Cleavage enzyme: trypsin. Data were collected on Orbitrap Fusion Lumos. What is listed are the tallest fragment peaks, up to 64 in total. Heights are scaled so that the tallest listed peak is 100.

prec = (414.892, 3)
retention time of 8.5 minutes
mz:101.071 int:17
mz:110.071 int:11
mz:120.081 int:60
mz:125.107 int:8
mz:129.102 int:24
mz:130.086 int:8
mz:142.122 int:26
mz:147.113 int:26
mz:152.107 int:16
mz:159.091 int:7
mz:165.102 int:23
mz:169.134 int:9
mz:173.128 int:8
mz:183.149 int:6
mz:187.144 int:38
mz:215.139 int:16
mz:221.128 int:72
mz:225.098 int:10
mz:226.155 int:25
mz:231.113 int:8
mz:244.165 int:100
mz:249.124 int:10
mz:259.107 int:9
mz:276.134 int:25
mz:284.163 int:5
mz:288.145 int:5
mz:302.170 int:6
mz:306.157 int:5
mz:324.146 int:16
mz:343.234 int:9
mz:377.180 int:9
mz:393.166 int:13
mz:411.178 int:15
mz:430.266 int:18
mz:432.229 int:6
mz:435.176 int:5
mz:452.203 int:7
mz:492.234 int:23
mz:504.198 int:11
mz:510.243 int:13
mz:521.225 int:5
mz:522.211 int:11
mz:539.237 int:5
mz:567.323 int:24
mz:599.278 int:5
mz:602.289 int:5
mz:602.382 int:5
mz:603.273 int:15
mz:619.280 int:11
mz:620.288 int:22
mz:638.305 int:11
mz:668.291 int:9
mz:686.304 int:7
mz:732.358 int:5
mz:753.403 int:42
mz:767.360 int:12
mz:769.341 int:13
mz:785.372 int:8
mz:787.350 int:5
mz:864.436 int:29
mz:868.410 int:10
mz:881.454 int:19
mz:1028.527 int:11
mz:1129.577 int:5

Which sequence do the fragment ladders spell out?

Taking the precursor at m/z 414.892 with its charge of 3+, we get a neutral mass of 1241.654 Da.

y ladder (C-terminus first), start = water + proton (19.018):
y1 147.113: +128.095 = K
y2 244.165: +97.052 = P
y3 343.234: +99.069 = V
y4 430.266: +87.032 = S
y5 567.323: +137.057 = H
y6 753.403: +186.080 = W
y7 881.454: +128.051 = Q
y8 1028.527: +147.073 = F
y9 1129.577: +101.050 = T
Gap from the last y ion to MH+: 113.08 = L/I

The peptide comes out as LTFQWHSVPK, calculated mass 1241.656 Da. The masses do not tell L from I, so that choice is not read from the ladders.

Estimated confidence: confident
What each peak is: 147.113 -> y1 +K; 244.165 -> y2 +P; 343.234 -> y3 +V; 430.266 -> y4 +S; 567.323 -> y5 +H; 284.163 -> y5++; 753.403 -> y6 +W; 881.454 -> y7 +Q; 1028.527 -> y8 +F; 1129.577 -> y9 +T; 215.139 -> b2 +LT; 129.102 -> y1-H2O; 130.086 -> y1-NH3; 226.155 -> y2-H2O; 864.436 -> y7-NH3; 432.229 -> y7-H2O++; 187.144 -> a2; 221.128 -> int(TF-CO); 225.098 -> int(HS); 231.113 -> int(TF-H2O); 249.124 -> int(TF); 276.134 -> int(FQ); 324.146 -> int(WH); 377.180 -> int(TFQ); 393.166 -> int(WHS-H2O); 411.178 -> int(WHS); 452.203 -> int(QWH); 510.243 -> int(WHSV); 539.237 -> int(QWHS); 101.071 -> immonium Q; 110.071 -> immonium H; 120.081 -> immonium F; 159.091 -> immonium W